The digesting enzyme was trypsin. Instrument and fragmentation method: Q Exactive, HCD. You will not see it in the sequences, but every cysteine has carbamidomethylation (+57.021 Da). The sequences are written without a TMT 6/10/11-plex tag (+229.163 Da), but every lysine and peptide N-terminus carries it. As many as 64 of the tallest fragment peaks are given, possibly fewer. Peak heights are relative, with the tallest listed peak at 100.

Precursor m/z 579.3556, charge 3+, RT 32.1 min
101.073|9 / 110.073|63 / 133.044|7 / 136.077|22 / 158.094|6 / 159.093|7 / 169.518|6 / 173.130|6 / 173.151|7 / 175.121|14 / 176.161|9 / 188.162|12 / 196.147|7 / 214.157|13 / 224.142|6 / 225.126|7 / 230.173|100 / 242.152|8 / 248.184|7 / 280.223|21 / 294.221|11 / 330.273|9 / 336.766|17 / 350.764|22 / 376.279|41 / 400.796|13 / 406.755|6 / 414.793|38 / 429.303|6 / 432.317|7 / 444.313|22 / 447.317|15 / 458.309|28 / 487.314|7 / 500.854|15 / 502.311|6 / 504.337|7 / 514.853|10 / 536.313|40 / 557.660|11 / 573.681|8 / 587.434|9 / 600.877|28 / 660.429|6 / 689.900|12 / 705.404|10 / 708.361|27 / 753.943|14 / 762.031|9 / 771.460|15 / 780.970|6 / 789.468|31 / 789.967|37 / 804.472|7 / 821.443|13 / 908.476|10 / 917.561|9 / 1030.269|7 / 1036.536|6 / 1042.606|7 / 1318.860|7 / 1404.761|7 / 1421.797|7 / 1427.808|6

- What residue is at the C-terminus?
  K, that is, lysine.

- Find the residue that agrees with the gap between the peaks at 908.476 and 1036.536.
  A residue mass of 128.059, that of glutamine (Q), matches the observed gap of 128.060.

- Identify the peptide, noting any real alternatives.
  KIQSLGDCK
How sure: very high, 99%

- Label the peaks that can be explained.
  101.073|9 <Imm-Q> / 110.073|63 <?> / 133.044|7 <Imm-C(cam)> / 136.077|22 <?> / 158.094|6 <?> / 159.093|7 <?> / 169.518|6 <?> / 173.130|6 <?> / 173.151|7 <?> / 175.121|14 <?> / 176.161|9 <?> / 188.162|12 <?> / 196.147|7 <?> / 214.157|13 <?> / 224.142|6 <?> / 225.126|7 <?> / 230.173|100 <tag ion> / 242.152|8 <?> / 248.184|7 <?> / 280.223|21 <?> / 294.221|11 <b1++> / 330.273|9 <?> / 336.766|17 <?> / 350.764|22 <b2++> / 376.279|41 <y1> / 400.796|13 <?> / 406.755|6 <?> / 414.793|38 <b3++> / 429.303|6 <?> / 432.317|7 <?> / 444.313|22 <?> / 447.317|15 <?> / 458.309|28 <b4++> / 487.314|7 <?> / 500.854|15 <?> / 502.311|6 <?> / 504.337|7 <?> / 514.853|10 <b5++> / 536.313|40 <y2> / 557.660|11 <?> / 573.681|8 <precursor-NH3+++> / 587.434|9 <b1> / 600.877|28 <b7++> / 660.429|6 <?> / 689.900|12 <?> / 705.404|10 <?> / 708.361|27 <y4> / 753.943|14 <?> / 762.031|9 <?> / 771.460|15 <?> / 780.970|6 <?> / 789.468|31 <?> / 789.967|37 <?> / 804.472|7 <?> / 821.443|13 <y5> / 908.476|10 <y6> / 917.561|9 <?> / 1030.269|7 <?> / 1036.536|6 <y7> / 1042.606|7 <?> / 1318.860|7 <?> / 1404.761|7 <?> / 1421.797|7 <?> / 1427.808|6 <?>

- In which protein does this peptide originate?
  Alanine--tRNA ligase, cytoplasmic (Aars1, Q8BGQ7, Mus musculus), residues 396 to 404.

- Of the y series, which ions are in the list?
  y1, y2, y4, y5, y6 and y7.

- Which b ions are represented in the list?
  b1, b2, b3, b4, b5 and b7.

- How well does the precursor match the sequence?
  We calculate m/z 579.3496, so the error is +10.3 ppm.